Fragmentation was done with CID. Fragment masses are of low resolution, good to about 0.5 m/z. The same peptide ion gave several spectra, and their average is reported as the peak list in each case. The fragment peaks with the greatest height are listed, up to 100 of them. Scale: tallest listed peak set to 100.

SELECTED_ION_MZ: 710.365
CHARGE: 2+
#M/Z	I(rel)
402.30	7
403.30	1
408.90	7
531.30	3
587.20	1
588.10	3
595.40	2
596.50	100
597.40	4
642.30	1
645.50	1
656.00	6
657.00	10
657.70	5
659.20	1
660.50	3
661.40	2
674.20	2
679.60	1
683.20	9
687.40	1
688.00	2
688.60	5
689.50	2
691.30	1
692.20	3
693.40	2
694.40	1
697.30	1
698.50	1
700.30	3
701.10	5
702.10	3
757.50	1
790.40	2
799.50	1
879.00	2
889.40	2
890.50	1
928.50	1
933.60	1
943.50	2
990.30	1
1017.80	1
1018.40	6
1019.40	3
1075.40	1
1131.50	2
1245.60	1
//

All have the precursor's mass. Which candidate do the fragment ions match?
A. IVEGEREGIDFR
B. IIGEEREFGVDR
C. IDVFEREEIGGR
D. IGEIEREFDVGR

Option C: IDVFEREEIGGR.

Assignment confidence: 99%
Fragment annotation: 596.50 (y10^2+), 402.30 (y4), 408.90 (y7^2+), 1018.40 (b8), 1019.40 (b8 iso1), 660.50 (y6), 531.30 (y5), 661.40 (y6 iso1), 403.30 (y4 iso1)